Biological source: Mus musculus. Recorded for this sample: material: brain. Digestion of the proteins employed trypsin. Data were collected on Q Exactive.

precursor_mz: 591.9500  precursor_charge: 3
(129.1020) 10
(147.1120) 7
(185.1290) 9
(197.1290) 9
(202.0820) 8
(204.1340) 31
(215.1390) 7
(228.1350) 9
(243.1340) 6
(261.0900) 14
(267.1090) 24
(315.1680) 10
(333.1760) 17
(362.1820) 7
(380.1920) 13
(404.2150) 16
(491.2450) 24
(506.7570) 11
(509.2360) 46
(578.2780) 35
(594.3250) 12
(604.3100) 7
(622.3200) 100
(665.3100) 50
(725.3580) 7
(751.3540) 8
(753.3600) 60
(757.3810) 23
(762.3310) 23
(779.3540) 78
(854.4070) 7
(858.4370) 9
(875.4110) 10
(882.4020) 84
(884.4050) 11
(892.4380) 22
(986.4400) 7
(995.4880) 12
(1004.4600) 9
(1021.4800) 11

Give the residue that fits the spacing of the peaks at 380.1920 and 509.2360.
The distance between the peaks is 129.0440, which fits the residue mass of glutamate (E), 129.0426.

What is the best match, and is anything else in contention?
HELELMELNSSSAEGK (confident, 99%)

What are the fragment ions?
y1-H2O at 129.1020; y1 at 147.1120; internal-NS at 202.0820; y2 at 204.1340; internal-EL-CO at 215.1390; internal-LN at 228.1350; internal-EL at 243.1340; internal-ME at 261.0900; b2 at 267.1090; y3-H2O at 315.1680; y3 at 333.1760; b3-H2O at 362.1820; b3 at 380.1920; y4 at 404.2150; y5 at 491.2450; b4 at 509.2360; y6 at 578.2780; a5 at 594.3250; b5-H2O at 604.3100; b5 at 622.3200; y7 at 665.3100; b6 at 753.3600; y8-NH3 at 762.3310; y8 at 779.3540; a7 at 854.4070; y9-NH3 at 875.4110; b7 at 882.4020; y9 at 892.4380; b8 at 995.4880; y10-NH3 at 1004.4600; y10 at 1021.4800

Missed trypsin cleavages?
There are none.

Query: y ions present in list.
y1, y2, y3, y4, y5, y6, y7, y8, y9 and y10.

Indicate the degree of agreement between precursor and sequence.
Against the calculated m/z of 591.9490, the error is +1.7 ppm.